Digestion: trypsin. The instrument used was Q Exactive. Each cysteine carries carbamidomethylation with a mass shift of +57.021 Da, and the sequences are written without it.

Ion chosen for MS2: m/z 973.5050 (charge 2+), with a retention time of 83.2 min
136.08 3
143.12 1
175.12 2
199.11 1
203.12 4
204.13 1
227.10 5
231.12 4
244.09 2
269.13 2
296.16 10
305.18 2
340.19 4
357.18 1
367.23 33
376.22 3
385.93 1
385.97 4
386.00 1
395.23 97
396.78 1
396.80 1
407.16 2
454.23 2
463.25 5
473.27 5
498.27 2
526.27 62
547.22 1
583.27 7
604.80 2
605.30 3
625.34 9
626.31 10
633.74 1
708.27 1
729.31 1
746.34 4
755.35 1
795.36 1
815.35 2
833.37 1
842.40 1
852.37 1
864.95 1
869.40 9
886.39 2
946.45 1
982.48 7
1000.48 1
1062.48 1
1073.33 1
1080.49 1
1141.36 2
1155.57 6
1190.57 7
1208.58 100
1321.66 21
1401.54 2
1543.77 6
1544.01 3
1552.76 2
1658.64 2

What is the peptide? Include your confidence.
(-17.03)-QIAVMVIPEINEYSATGK, 99%

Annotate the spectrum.
mz,ion
136.08,imm Y
199.11,internal PE-CO
203.12,internal VM-CO
204.13,y2
227.10,internal PE
231.12,internal VM
244.09,internal NE
296.16,b3
305.18,y3
340.19,internal IPE
357.18,internal EIN
367.23,a4
376.22,y4
395.23,b4
407.16,internal NEY
454.23,internal PEIN
463.25,y5
498.27,a5
526.27,b5
583.27,internal PEINE
604.80,y11^2
625.34,b6
626.31,y6
746.34,internal PEINEY
755.35,y7
852.37,y8-NH3
869.40,y8
982.48,y9
1190.57,y11-H2O
1208.58,y11
1321.66,y12

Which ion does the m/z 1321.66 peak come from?
Identity of m/z 1321.66: y12 - the last 12 residues (IPEINEYSATGK), charge 1+.

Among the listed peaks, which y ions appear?
y2, y3, y4, y5, y6, y7, y8, y9, y11 and y12.

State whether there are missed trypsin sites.
It has none.